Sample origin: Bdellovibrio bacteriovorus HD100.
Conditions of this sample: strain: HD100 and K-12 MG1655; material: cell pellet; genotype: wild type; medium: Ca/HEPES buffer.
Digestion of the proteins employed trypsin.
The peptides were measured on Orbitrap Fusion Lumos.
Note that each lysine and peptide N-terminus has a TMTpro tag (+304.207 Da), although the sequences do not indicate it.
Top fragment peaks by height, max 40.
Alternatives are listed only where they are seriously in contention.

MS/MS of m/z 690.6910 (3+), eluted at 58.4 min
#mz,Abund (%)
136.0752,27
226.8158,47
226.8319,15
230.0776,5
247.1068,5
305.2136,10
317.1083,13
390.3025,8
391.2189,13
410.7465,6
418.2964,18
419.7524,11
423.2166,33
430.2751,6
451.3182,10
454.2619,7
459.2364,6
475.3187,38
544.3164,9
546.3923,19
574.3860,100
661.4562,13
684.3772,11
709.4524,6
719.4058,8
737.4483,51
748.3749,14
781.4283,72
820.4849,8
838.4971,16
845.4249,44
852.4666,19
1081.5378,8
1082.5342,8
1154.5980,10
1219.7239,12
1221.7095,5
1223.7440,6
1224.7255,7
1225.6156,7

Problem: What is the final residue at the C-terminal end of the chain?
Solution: Arginine, i.e. R.

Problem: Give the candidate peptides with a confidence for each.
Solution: IGVYTSGGDAPGM(+15.99)NAAIR [0.99]

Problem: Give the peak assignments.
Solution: 136.0752 = immonium Y, 230.0776 = internal GGD, 305.2136 = tag ion, 317.1083 = internal SGGD, 390.3025 = a1+, 391.2189 = y8-CH4SO++, 418.2964 = b1+, 423.2166 = y8++, 430.2751 = y4+, 475.3187 = b2+, 544.3164 = y5+, 546.3923 = a3+, 574.3860 = b3+, 684.3772 = y7-CH4SO+, 709.4524 = a4+, 737.4483 = b4+, 748.3749 = y7+, 781.4283 = y8-CH4SO+, 820.4849 = b5-H2O+, 838.4971 = b5+, 845.4249 = y8+, 852.4666 = y9-CH4SO+, 1081.5378 = y12-CH4SO+, 1082.5342 = y12-CH4SO+ iso1, 1154.5980 = b9+